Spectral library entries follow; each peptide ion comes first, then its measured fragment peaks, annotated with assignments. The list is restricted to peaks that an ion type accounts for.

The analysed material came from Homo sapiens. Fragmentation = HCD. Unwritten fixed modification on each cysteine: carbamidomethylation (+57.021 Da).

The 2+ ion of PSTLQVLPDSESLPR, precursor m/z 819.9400
'157.098','36' [a2]
'175.119','65' [y1]
'185.092','27' [b2]
'228.135','31' [internal QV]
'242.150','40' [internal LQ]
'268.129','233' [b3-H2O]
'272.172','116' [y2]
'286.140','157' [b3]
'341.220','42' [internal LQV]
'371.230','68' [a4]
'381.213','54' [b4-H2O]
'399.220','102' [b4]
'472.288','57' [y4]
'527.287','214' [b5]
'598.356','36' [a6]
'626.354','194' [b6]
'688.363','187' [y6]
'739.441','63' [b7]
'900.445','1000' [y8]
'1013.531','593' [y9]
'1112.599','369' [y10]
'1223.639','108' [y11-NH3]
'1240.665','254' [y11]
'1353.730','47' [y12]
Estimated confidence: almost certain

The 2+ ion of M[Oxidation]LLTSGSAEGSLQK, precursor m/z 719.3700
'129.102','57' [y1-H2O]
'130.086','26' [y1-NH3]
'147.112','72' [y1]
'197.129','158' [b2-CH4SO]
'215.139','25' [internal LT]
'233.132','654' [a2]
'258.146','54' [y2-NH3]
'261.127','923' [b2]
'275.172','75' [y2]
'310.212','183' [b3-CH4SO]
'346.215','23' [a3]
'356.201','61' [b3-H2O]
'374.211','978' [b3]
'388.255','69' [y3]
'411.259','65' [b4-CH4SO]
'457.249','97' [b4-H2O]
'475.258','161' [b4]
'532.309','223' [y5]
'544.282','50' [b5-H2O]
'555.314','13' [b6-CH4SO]
'562.291','18' [b5]
'661.348','111' [y6]
'688.339','20' [b7-H2O]
'710.361','23' [precursor-H2O^2+]
'732.386','107' [y7]
'819.425','151' [y8]
'876.442','421' [y9]
'963.473','553' [y10]
'1046.516','60' [y11-H2O]
'1047.504','48' [y11-NH3]
'1064.522','1000' [y11]
'1160.584','16' [y12-NH3]
'1177.610','411' [y12]
Estimated confidence: almost certain

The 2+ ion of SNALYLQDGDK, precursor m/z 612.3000
'129.102','138' [y1-H2O]
'130.086','54' [y1-NH3]
'136.076','73' [Imm-Y]
'147.113','89' [y1]
'185.056','105' [b2-NH3]
'202.082','735' [b2]
'255.109','58' [b3-H2O]
'256.093','71' [b3-NH3]
'273.119','1000' [b3]
'319.161','171' [y3]
'348.191','34' [internal ALY]
'358.208','91' [a4]
'368.191','56' [b4-H2O]
'369.176','113' [b4-NH3]
'386.203','140' [b4]
'434.185','377' [y4]
'531.255','45' [b5-H2O]
'532.240','64' [b5-NH3]
'544.238','70' [y5-H2O]
'545.221','196' [y5-NH3]
'549.271','81' [b5]
'562.247','138' [y5]
'675.330','552' [y6]
'820.381','58' [y7-H2O]
'838.394','986' [y7]
'951.478','341' [y8]
'1022.515','226' [y9]
Estimated confidence: almost certain

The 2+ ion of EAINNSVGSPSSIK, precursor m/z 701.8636
'129.102','15' [y1-H2O]
'130.086','34' [y1-NH3]
'147.112','83' [y1]
'173.092','35' [a2]
'183.076','121' [b2-H2O]
'201.087','267' [b2]
'228.134','47' [internal IN]
'229.094','24' [internal NN]
'260.197','30' [y2]
'296.162','43' [b3-H2O]
'314.171','47' [b3]
'347.228','43' [y3]
'410.208','26' [b4-H2O]
'513.307','28' [y5-H2O]
'524.247','147' [b5-H2O]
'531.314','438' [y5]
'611.279','88' [b6-H2O]
'612.269','33' [b6-NH3]
'618.345','138' [y6]
'675.368','1000' [y7]
'711.338','51' [b7-NH3]
'774.437','393' [y8]
'861.469','320' [y9]
'975.508','164' [y10]
'1072.518','39' [y11-NH3]
'1089.556','322' [y11]
Estimated confidence: almost certain